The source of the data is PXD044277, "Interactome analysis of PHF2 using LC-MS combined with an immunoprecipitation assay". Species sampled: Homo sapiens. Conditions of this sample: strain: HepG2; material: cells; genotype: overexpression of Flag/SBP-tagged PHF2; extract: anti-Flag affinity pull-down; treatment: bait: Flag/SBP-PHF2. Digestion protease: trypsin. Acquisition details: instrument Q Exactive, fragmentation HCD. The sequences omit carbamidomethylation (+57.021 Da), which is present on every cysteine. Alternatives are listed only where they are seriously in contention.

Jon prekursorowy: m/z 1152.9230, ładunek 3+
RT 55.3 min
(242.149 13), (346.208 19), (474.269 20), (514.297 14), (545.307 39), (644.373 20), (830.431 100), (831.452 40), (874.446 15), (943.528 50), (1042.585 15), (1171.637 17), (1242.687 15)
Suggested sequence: ASLLETQMEEDILQLQAEATAEVLGEVAQAQK
Confidence: probable
Elemental formula: C147H246N38O55S; Share of listed intensity explained: 89%; Backbone bonds with an ion: 11 of 31; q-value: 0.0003; Organism: Homo sapiens; Neutral mass: 3455.747 Da; Stretches of unproven order: A1-E5, T6-M8, E9-T20, G25-E26, A30-K32
Peak assignments: 242.149 = int LQ, 346.208 = y3, 474.269 = y4, 514.297 = b5, 545.307 = y5, 644.373 = y6, 830.431 = y8, 874.446 = b8, 943.528 = y9, 1042.585 = y10, 1171.637 = y11, 1242.687 = y12